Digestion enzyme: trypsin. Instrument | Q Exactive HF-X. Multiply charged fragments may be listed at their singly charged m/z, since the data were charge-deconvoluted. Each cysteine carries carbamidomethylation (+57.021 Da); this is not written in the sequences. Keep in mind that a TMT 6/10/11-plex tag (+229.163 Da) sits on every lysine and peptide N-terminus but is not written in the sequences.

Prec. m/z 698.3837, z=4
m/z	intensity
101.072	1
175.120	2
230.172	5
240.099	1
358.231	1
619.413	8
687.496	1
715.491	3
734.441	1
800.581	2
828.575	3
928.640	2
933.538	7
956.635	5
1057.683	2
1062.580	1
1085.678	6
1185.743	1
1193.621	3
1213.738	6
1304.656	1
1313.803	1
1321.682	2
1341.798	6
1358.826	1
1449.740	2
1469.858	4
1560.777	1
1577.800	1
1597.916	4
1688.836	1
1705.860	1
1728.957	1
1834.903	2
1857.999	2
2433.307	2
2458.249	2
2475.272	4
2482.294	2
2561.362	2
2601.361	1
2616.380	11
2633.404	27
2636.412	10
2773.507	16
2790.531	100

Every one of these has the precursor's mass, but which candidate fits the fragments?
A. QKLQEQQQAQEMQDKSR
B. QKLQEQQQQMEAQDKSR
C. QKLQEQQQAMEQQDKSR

Choose B, QKLQEQQQQMEAQDKSR.

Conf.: 99%
Fragment ions: prec = 2790.531 | y3 = 619.413 | y6 = 933.538 | b5 = 1085.678 | b7 = 1341.798 | b6 = 1213.738 | tag ion = 230.172 | b4 = 956.635 | b8 = 1469.858 | b9 = 1597.916 | b3 = 828.575 | b2 = 715.491 | y8 = 1193.621 | y10 = 1449.740 | y1 = 175.120 | b11 = 1857.999 | a5 = 1057.683 | y16 = 2433.307 | a3 = 800.581 | y9 = 1321.682 | y13 = 1834.903 | a4 = 928.640 | y11 = 1577.800 | immonium Q = 101.072 | y7 = 1062.580 | b1 = 358.231 | y12-NH3 = 1688.836 | a6 = 1185.743 | a7 = 1313.803 | y12 = 1705.860 | y11-NH3 = 1560.777 | y4 = 734.441 | a2 = 687.496 | b10 = 1728.957 | y9-NH3 = 1304.656